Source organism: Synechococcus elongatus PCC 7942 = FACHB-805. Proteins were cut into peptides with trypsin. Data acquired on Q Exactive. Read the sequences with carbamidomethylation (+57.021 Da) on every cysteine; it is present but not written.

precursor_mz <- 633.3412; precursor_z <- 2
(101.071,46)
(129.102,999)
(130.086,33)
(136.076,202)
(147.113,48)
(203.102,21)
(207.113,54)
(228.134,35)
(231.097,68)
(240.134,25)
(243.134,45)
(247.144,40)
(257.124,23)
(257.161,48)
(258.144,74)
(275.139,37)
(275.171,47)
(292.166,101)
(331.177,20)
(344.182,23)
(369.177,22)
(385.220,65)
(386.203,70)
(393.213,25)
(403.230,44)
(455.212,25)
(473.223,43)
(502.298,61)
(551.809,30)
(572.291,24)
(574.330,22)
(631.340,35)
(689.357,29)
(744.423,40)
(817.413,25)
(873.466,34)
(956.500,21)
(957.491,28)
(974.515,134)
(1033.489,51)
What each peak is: 147.113 -> y1+, 275.171 -> y2+, 403.230 -> y3+, 502.298 -> y4+, 631.340 -> y5+, 744.423 -> y6+, 873.466 -> y7+, 974.515 -> y8+, 551.809 -> y9++, 292.166 -> b2+, 393.213 -> b3+, 129.102 -> y1-H2O+, 130.086 -> y1-NH3+, 257.161 -> y2-H2O+, 258.144 -> y2-NH3+, 385.220 -> y3-H2O+, 386.203 -> y3-NH3+, 956.500 -> y8-H2O+, 957.491 -> y8-NH3+, 275.139 -> b2-NH3+, 344.182 -> TEL internal, 473.223 -> TELE internal, 101.071 -> imm(Q), 136.076 -> imm(Y)
Proposed peptides:
1. YKTELEVQQK (99%)
Modified residues: none
Molecular formula: C56H92N14O19
Calculated mass: 1264.6663 Da
From protein: Lipopolysaccharide assembly protein A domain-containing protein (Synpcc7942_1975, Q31LR4)
Measured neutral mass: 1264.668 Da